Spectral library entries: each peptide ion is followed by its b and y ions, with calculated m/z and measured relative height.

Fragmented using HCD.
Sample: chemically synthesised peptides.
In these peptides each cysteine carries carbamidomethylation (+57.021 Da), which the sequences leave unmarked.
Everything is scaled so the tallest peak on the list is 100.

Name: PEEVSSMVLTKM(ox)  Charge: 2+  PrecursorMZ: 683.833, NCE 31
166.053(52) [y1]
227.103(84) [b2]
294.148(45) [y2]
356.145(100) [b3]
395.196(46) [y3]
455.214(48) [b4]
508.280(37) [y4]
542.246(14) [b5]
601.310(7) [b11++]
607.348(15) [y5]
629.278(6) [b6]
738.389(13) [y6]
760.318(16) [b7]
825.421(19) [y7]
859.387(22) [b8]
912.453(54) [y8]
972.471(10) [b9]
1011.521(23) [y9]
1073.518(6) [b10]
1140.564(37) [y10]
1269.606(14) [y11]

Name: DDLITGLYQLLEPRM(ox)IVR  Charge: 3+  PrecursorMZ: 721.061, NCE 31
175.119(12) [y1]
231.061(26) [b2]
344.145(62) [b3]
394.234(8) [y6++]
457.229(6) [b4]
458.755(5) [y7++]
515.297(2) [y8++]
558.277(4) [b5]
571.839(2) [y9++]
615.298(2) [b6]
635.869(4) [y10++]
717.400(17) [y11++]
773.942(6) [y12++]
787.461(5) [y6]
802.453(40) [y13++]
852.977(100) [y14++]
909.519(24) [y15++]
966.061(2) [y16++]

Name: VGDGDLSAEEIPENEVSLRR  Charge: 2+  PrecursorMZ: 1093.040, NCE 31
175.119(11) [y1]
444.173(3) [b5]
531.336(2) [y4]
557.257(2) [b6]
606.838(10) [y10++]
630.405(6) [y5]
644.289(2) [b7]
671.360(6) [y11++]
735.881(3) [y12++]
771.400(6) [y13++]
814.916(6) [y14++]
844.368(3) [b9]
871.458(80) [y15++]
873.490(6) [y7]
957.482(100) [y17++]
973.411(9) [b10]
1005.984(2) [b19++]
1014.995(13) [y18++]
1043.506(2) [y19++]
1086.495(6) [b11]
1099.585(17) [y9]
1212.670(5) [y10]
1341.712(2) [y11]
1470.755(2) [y12]
1628.824(2) [y14]

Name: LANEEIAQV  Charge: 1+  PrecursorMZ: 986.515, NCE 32
185.128(17) [b2]
246.145(10) [y2]
299.171(32) [b3]
317.182(7) [y3]
428.214(40) [b4]
557.257(100) [b5]
670.341(24) [b6]
741.378(10) [b7]
869.436(4) [b8]

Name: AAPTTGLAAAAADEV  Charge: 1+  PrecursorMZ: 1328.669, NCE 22
504.230(2) [y5]
575.267(3) [y6]
612.335(24) [b7]
646.304(9) [y7]
683.372(51) [b8]
717.341(18) [y8]
754.409(78) [b9]
825.446(98) [b10]
830.425(4) [y9]
887.447(8) [y10]
896.484(100) [b11]
967.521(75) [b12]
988.495(6) [y11]
1082.548(41) [b13]
1186.595(97) [y13]
1211.590(76) [b14]

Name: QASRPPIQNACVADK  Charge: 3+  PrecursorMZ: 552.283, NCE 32
147.113(40) [y1]
200.103(10) [b2]
262.140(80) [y2]
333.177(50) [y3]
432.245(30) [y4]
532.286(5) [b10++]
540.289(10) [b5]
558.279(15) [y10++]
592.276(50) [y5]
606.806(25) [y11++]
663.313(40) [y6]
684.856(10) [y12++]
728.372(100) [y13++]
750.426(10) [b7]
754.867(5) [b14++]
763.891(55) [y14++]
777.356(80) [y7]
905.415(40) [y8]

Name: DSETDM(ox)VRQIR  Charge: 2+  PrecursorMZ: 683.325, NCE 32
175.119(58) [y1]
203.066(15) [b2]
288.203(8) [y2]
332.109(8) [b3]
336.219(8) [y5++]
409.737(65) [y6++]
416.262(17) [y3]
433.157(6) [b4]
467.250(2) [y7++]
517.774(23) [y8++]
548.183(4) [b5]
625.812(100) [y10++]
950.388(2) [b8]
1078.447(4) [b9]
1191.531(8) [b10]

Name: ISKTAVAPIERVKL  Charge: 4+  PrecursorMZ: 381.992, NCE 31
132.102(6) [y1]
201.123(2) [b2]
260.197(5) [y2]
285.520(11) [y7+++]
322.708(2) [y5++]
342.222(1) [y9+++]
379.250(6) [y6++]
427.777(100) [y7++]
430.266(2) [b4]
442.282(5) [y12+++]
463.295(31) [y8++]
465.289(7) [b13+++]
471.293(8) [y13+++]
501.303(7) [b5]
512.829(5) [y9++]
515.366(6) [y4]
548.348(6) [y10++]
598.872(11) [y11++]
600.372(5) [b6]
644.409(39) [y5]
671.409(1) [b7]
757.493(30) [y6]
854.546(52) [y7]
925.583(17) [y8]
1024.651(3) [y9]

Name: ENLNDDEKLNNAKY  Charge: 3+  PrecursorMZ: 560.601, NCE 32
182.081(73) [y1]
244.093(81) [b2]
305.153(1) [y5++]
310.176(100) [y2]
357.177(8) [b3]
361.695(3) [y6++]
381.213(29) [y3]
425.743(21) [y7++]
490.264(32) [y8++]
495.256(27) [y4]
547.777(35) [y9++]
593.273(3) [b10++]
605.291(65) [y10++]
609.299(44) [y5]
662.312(95) [y11++]
718.854(35) [y12++]
722.383(37) [y6]
775.876(6) [y13++]
850.478(10) [y7]
979.521(6) [y8]
1094.548(6) [y9]
1209.575(5) [y10]
1323.618(3) [y11]

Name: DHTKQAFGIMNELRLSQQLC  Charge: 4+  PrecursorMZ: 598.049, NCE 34
179.048(100) [y1]
253.093(11) [b2]
292.133(13) [y2]
354.141(3) [b3]
377.187(1) [b10+++]
414.704(2) [b7++]
443.214(4) [b8++]
482.236(2) [b4]
499.756(10) [b9++]
547.944(3) [b14+++]
585.638(2) [b15+++]
610.294(1) [b5]
614.649(2) [b16+++]
622.298(2) [b11++]
657.335(3) [b17+++]
681.331(2) [b6]
686.819(2) [b12++]
700.021(1) [b18+++]
743.361(2) [b13++]
821.412(2) [b14++]
828.400(1) [b7]
885.421(2) [b8]
921.470(3) [b16++]
985.499(5) [b17++]
998.505(2) [b9]
1049.529(3) [b18++]

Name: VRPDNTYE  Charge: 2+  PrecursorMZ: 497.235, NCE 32
148.060(41) [y1]
256.177(16) [b2]
291.653(3) [b5++]
311.124(22) [y2]
342.177(10) [b6++]
423.709(2) [b7++]
468.257(16) [b4]
582.299(37) [b5]
683.347(100) [b6]
738.294(2) [y6]
846.410(25) [b7]